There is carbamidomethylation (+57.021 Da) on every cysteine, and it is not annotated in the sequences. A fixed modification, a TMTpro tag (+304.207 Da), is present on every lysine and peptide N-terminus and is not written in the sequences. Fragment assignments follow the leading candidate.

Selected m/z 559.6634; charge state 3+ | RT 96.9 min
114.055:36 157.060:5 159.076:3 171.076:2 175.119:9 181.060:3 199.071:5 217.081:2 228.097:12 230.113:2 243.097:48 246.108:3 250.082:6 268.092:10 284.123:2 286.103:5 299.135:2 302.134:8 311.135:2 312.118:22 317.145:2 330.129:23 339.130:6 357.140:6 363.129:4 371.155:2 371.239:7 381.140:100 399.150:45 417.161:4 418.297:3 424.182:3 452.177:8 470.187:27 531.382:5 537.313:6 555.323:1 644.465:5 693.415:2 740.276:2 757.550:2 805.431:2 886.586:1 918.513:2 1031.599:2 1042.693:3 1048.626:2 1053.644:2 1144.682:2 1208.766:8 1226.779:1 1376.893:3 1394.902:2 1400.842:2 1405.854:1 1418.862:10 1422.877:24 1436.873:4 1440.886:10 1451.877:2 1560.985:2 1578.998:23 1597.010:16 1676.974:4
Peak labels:
y1	175.119
y3	371.239
b1	418.297
b2	531.382
b3	644.465
b4	757.550
b5	886.586
b6	1042.693
y5-H3PO4	537.313
y6-H3PO4	693.415
y9-H3PO4	1048.626
b8-H3PO4	1208.766
precursor	1676.974
Best hit: LLLLERPS(ph)PVR (0.90)
Modifications: phosphorylation on S8
Elemental formula: C67[13C]7H131N18[15N]2O21P
Calculated monoisotopic mass: 1675.9711 Da
Precursor error: -1.6 ppm
Bonds covered: 8 of 10
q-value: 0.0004
Protein match: RNA-binding protein 15 (Rbm15, M0R3Z8)
Residues: 694-704
Taxon: Rattus norvegicus
Measured neutral mass: 1675.968 Da
Residues the ladder does not order: P7-S8, P9-V10

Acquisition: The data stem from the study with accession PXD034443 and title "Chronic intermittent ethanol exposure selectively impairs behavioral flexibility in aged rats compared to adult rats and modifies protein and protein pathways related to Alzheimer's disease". The sample was sourced from Rattus norvegicus. Experimental condition: material: hippocampus; time: aged (70 weeks old at start); extract: phosphopeptide enrichment; tmt mix: ethanol gavage and water gavage rats; fraction: 4. Digestion: trypsin. Instrument | Q Exactive HF.